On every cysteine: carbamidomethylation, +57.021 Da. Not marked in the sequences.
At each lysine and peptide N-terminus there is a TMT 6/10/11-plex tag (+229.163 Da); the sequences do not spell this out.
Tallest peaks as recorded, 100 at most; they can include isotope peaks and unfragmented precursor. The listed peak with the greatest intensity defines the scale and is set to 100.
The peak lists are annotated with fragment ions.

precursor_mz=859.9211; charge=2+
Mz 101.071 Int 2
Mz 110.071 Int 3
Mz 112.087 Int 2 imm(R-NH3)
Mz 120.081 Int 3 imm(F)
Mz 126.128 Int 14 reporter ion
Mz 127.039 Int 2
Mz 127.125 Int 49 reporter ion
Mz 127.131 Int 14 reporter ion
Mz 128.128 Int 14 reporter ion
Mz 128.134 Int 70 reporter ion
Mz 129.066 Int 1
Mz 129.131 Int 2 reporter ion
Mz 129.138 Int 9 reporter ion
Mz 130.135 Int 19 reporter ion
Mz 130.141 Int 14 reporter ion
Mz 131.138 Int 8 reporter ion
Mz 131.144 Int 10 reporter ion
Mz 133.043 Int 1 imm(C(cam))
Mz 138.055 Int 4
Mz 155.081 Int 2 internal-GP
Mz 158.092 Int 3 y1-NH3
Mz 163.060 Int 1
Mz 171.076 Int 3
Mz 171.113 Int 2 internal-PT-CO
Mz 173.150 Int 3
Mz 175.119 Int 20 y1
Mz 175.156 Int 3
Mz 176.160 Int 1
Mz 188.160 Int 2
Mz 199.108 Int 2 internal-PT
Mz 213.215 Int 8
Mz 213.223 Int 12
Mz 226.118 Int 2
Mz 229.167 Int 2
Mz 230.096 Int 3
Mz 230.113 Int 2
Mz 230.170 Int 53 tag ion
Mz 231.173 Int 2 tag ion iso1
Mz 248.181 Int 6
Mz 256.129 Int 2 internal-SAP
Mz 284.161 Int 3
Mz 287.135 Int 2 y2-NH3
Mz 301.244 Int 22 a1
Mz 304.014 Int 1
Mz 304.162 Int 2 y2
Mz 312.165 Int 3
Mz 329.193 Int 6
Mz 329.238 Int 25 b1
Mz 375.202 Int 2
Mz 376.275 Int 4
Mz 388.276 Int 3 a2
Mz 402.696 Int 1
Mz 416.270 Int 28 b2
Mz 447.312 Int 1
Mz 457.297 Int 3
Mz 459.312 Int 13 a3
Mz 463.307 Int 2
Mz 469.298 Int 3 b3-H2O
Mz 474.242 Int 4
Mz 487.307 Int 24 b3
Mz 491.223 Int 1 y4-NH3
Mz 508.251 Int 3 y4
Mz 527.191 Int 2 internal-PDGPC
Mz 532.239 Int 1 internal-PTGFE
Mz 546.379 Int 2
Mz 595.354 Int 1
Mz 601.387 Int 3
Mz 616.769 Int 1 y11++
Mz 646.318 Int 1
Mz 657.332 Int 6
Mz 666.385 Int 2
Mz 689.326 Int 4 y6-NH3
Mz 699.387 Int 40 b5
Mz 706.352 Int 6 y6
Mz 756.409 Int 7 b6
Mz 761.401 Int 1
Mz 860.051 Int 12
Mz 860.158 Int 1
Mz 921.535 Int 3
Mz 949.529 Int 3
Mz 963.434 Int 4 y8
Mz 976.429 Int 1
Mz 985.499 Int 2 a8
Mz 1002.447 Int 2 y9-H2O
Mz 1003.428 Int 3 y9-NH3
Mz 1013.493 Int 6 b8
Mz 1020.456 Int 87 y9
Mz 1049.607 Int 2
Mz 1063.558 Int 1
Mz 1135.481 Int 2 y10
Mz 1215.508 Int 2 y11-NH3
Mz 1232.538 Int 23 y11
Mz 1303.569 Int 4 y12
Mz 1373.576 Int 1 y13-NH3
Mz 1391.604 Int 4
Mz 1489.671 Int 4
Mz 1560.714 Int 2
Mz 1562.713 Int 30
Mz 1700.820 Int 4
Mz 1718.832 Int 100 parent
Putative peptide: VSAPDGPCPTGFER (99%)
PTMs: only the fixed ones; Formula: C71[13C]4H116N19[15N]O24S; Calculated mass: 1717.8297 Da; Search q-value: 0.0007; Organism: Homo sapiens; Neutral mass: 1717.828 Da

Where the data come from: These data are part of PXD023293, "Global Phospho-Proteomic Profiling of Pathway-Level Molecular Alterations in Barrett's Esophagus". Origin (species): Homo sapiens. Digestion: trypsin. Measurements were performed with Q Exactive HF-X as the instrument. Fragment m/z values are singly charged equivalents where a charge could be assigned, and as recorded otherwise.